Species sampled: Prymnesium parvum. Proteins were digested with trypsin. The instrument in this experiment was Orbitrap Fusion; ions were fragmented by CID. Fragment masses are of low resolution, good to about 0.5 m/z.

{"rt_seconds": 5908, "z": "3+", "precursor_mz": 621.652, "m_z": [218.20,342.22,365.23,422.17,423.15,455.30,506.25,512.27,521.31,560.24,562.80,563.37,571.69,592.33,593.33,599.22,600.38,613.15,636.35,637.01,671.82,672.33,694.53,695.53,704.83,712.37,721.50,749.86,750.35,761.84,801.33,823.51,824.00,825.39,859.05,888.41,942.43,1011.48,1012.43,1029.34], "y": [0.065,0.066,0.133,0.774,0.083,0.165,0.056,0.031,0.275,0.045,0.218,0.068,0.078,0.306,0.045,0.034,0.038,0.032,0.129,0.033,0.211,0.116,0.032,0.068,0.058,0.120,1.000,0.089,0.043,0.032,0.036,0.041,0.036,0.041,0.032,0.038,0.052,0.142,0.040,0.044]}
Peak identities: 218.20: y2 +AK | 365.23: y3 +M(+15.99) | 422.17: y4 +G | 521.31: y5 +V | 592.33: y6 +A | 704.83: y14^2+ | 825.39: y16^2+ +QI | 342.22: b3 +VNQ | 455.30: b4 +I | 512.27: b5 +G | 599.22: b6 +S | 942.43: b9 +ITE | 636.35: b12^2+ +SIE | 671.82: b13^2+ +A | 749.86: b15^2+ +VG | 823.51: b16^2+ +M(+15.99) | 859.05: b17^2+ +A | 1011.48: b10-18 | 506.25: b10-18^2+ | 562.80: b11-18^2+ | 712.37: b7 or b14-18^2+ | 721.50: b14^2+ or y7 | 423.15: y4 iso1 | 593.33: y6 iso1 | 1012.43: b10-18 iso1
ID: VNQIGSITESIEAVGM(+15.99)AK (firm, 99%)
Modified residues: oxidation on M16
Formula: C78H135N21O29S
Theoretical neutral mass: 1861.9455 Da
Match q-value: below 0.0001
Organism: Prymnesium parvum
Measured neutral mass: 1861.934 Da
Stretches of unproven order: V1-N2, I7-E9, S10-E12